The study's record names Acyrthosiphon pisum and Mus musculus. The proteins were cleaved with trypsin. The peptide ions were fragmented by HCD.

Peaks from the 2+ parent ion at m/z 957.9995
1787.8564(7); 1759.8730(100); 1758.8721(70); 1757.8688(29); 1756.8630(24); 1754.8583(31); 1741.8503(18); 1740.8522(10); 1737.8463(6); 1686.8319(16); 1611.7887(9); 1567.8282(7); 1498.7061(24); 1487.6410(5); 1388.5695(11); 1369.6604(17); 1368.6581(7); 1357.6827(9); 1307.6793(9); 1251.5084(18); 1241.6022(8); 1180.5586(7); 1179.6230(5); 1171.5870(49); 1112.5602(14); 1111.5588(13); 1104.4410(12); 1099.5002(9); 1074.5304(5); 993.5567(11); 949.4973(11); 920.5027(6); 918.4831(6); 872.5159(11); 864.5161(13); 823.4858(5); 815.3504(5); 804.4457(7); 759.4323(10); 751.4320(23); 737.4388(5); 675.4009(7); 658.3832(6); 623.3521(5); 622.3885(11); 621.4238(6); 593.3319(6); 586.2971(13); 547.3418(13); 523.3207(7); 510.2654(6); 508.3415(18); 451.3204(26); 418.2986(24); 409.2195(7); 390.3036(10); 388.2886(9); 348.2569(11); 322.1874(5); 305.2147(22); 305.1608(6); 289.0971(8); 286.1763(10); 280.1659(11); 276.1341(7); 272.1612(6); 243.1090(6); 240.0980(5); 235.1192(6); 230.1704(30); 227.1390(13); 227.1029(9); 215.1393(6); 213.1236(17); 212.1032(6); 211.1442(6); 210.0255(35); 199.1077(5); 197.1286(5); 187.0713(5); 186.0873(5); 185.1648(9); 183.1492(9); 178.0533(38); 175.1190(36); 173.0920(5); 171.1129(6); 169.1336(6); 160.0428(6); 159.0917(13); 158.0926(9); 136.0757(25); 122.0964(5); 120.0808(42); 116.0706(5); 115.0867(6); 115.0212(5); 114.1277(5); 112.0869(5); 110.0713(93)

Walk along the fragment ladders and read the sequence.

The 2+ precursor ion, m/z 957.9995, has neutral mass 1913.984 Da.

The y series goes from the C-terminus, and its starting value is water plus a proton (19.018):
y1 175.1190: +156.1012 = R
y2 322.1874: +147.0684 = F
y3 409.2195: +87.0321 = S
y4 510.2654: +101.0459 = T
y5 623.3521: +113.0867 = L/I
y ion 1111.5588: +488.2067 = a gap, not read here
y ion 1368.6581: +257.0993 = possibly A + W, or C(+57.02) + P, or E + Q (order not shown)
End of the y ladder to MH+: 546.33 = possibly E + L/I, after taking off the terminal +304.21 (order not shown)

b ions: N-terminus first, starting mass one proton (1.007):
b1 418.2986: +417.2913 = L/I with the terminal +304.21
b2 547.3418: +129.0432 = E
b3 675.4009: +128.0591 = Q
b4 804.4457: +129.0448 = E
b5 918.4831: +114.0374 = N

Joining the ladders at b 918.4831 and y 623.3521: 374.16 = a gap, not read here

So far the sequence reads [+304.2071]-LEQEN<374.16>LTSFR, with masses in place of the unread parts. Any L could be I.

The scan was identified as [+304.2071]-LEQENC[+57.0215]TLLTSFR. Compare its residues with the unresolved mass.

C[+57.0215]TL weighs 374.162, for the gap of 374.16.
Total: 1913.984 Da calculated, 1913.984 Da from the precursor.

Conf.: high, 99%
Identified fragments: 112.0869 (R-NH3 immonium); 120.0808 (F immonium); 158.0926 (y1-NH3); 175.1190 (y1); 305.1608 (y2-NH3); 305.2147 (cleaved tag); 322.1874 (y2); 390.3036 (a1); 409.2195 (y3); 418.2986 (b1); 510.2654 (y4); 547.3418 (b2); 623.3521 (y5); 675.4009 (b3); 804.4457 (b4); 918.4831 (b5); 1111.5588 (y9); 1112.5602 (y9 M+1); 1368.6581 (y11)